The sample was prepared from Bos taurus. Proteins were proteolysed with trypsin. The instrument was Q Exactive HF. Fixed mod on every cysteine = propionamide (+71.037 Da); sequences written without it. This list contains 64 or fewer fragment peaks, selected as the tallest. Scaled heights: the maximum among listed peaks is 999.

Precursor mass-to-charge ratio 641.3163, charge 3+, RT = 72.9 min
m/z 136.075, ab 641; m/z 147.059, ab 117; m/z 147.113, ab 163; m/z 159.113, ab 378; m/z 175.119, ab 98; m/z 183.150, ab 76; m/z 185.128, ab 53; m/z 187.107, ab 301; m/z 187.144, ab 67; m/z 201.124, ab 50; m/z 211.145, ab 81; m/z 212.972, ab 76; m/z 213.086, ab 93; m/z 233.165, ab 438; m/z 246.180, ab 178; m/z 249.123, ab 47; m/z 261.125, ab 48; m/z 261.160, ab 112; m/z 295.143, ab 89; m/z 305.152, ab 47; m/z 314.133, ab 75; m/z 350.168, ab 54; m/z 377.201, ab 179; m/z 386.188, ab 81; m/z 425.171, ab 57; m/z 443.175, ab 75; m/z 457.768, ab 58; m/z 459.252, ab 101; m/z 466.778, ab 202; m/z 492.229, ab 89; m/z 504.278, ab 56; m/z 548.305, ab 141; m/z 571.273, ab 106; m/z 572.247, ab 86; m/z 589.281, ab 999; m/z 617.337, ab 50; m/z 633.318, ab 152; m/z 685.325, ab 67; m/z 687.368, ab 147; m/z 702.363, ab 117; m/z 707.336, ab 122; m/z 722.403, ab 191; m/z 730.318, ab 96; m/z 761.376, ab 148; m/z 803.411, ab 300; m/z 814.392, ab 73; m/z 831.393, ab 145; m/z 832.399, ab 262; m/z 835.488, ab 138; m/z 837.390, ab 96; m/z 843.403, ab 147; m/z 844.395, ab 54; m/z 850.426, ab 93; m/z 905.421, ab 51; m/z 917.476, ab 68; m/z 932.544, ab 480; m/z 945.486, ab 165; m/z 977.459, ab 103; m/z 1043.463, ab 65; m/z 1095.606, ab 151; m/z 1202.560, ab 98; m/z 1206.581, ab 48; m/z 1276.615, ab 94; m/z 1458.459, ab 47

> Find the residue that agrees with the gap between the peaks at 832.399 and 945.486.
The gap is 113.087, which matches leucine or isoleucine (L/I), residue mass 113.084.

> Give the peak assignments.
| m/z | ion |
|---|---|
| 147.11 | y1 +K |
| 377.20 | y3 +TE |
| 492.23 | y4 +D |
| 589.28 | y5 +P |
| 295.14 | y5 2+ |
| 702.36 | y6 +L |
| 803.41 | y7 +T |
| 977.46 | y8 +C |
| 1276.62 | y11 +ADI |
| 707.34 | y12 2+ +H |
| 831.39 | y14 2+ +TF |
| 261.16 | b2 +LF |
| 832.40 | b7 |
| 945.49 | b8 +I |
| 571.27 | y5-H2O |
| 572.25 | y5-NH3 |
| 814.39 | b7-H2O |
| 1202.56 | b10-H2O |
| 233.17 | a2 |
| 183.15 | internal LP-CO |
| 211.15 | internal LP |
| 213.09 | internal PD |
| 249.12 | internal FT |
| 314.13 | internal PDT |
| 443.18 | internal PDTE |

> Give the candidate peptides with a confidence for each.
{"LFTFHADICTLPDTEK": "99%"}
Probable second peptide in the scan: SVYPLTFIDVK, charge 2, m/z 641.36; its peaks: b2 187.11, y2 246.18, b3 350.17, y6 722.40, y7 835.49, y8 932.54, y9 1095.61